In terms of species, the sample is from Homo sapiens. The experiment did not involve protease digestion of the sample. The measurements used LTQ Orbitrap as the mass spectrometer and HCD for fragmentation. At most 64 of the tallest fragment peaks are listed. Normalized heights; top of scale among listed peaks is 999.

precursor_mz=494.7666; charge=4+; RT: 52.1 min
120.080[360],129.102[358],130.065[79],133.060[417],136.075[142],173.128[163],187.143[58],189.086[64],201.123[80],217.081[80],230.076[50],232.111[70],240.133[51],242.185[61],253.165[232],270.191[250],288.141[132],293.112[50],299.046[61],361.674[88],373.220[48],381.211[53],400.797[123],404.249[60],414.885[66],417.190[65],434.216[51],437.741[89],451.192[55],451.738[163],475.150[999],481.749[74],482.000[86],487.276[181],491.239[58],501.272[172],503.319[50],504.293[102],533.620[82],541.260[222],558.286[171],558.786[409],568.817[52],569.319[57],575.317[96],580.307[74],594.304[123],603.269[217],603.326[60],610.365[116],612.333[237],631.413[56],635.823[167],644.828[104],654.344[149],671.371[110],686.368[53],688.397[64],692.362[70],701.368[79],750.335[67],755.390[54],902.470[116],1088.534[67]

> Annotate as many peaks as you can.
133.060: y1, 575.317: y5, 688.397: y6, 270.191: b2, 610.365: b5, 902.470: b7, 451.738: b7(2+), 501.272: b8(2+), 558.786: b9(2+), 594.304: b10(2+), 644.828: b11(2+), 701.368: b12(2+), 230.076: y2-NH3, 558.286: y5-NH3, 671.371: y6-NH3, 253.165: b2-NH3, 635.823: b11-H2O(2+), 692.362: b12-H2O(2+), 136.075: imm(Y)

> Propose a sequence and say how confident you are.
LRPKDYEVDATLKSLNN (prob. 0.99)
Likely interfering peptide: MREWFSETFQKVKEK (4+, m/z 494.00): 404.249: y3, 417.190: b3, 503.319: y4, 603.269: b4, 631.413: y5, 750.335: b5